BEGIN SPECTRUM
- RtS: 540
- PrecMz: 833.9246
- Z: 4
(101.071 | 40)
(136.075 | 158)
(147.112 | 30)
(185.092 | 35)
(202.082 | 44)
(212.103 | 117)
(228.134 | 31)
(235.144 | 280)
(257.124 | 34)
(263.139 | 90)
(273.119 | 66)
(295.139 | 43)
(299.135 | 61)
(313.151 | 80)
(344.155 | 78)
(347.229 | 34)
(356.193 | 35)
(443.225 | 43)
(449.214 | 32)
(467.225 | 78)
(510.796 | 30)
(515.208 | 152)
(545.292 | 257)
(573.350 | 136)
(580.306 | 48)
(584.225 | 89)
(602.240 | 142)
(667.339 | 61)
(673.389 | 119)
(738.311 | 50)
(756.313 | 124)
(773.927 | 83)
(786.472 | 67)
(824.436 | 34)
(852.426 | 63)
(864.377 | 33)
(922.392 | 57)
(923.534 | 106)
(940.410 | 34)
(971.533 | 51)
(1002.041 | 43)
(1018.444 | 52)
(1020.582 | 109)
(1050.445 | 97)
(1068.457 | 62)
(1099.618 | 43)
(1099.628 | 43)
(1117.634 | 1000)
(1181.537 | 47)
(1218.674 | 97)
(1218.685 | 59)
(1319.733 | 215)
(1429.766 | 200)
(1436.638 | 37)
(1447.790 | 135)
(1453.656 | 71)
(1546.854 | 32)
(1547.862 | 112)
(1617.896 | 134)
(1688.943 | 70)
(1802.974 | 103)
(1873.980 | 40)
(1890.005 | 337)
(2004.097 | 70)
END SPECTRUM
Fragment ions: 147.112 y1, 545.292 y5, 673.389 y6, 786.472 y7, 923.534 y8, 1020.582 y9, 510.796 y9++, 1117.634 y10, 1218.685 y11, 1319.733 y12, 1447.790 y13, 1546.854 y14, 773.927 y14++, 1617.896 y15, 1688.943 y16, 1802.974 y17, 1890.005 y18, 1002.041 y19++, 263.139 b2, 864.377 b8, 1018.444 b10, 1099.628 y10-H2O, 1429.766 y13-H2O, 235.144 a2, 185.092 internal SP, 202.082 internal NS, 212.103 internal PN, 228.134 internal VQ, 257.124 internal NAA, 273.119 internal SNA, 295.139 internal PSQ-H2O, 299.135 internal PNS, 313.151 internal PSQ, 344.155 internal SNAA, 356.193 internal NAAV, 443.225 internal QISN, 467.225 internal PGPSQ, 515.208 internal PNSTD, 573.350 internal PPHLK, 580.306 internal PGPSQI, 602.240 internal PNSTDS, 101.071 imm. Q, 136.075 imm. Y
Leading candidate: YVPNSTDSPGPSQISNAAVQTTPPHLKPATEK, 0.99
Molecular formula: C145H230N40O50
Explained intensity: 79%

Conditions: Proteolysis: trypsin. Which instrument? Orbitrap Fusion Lumos.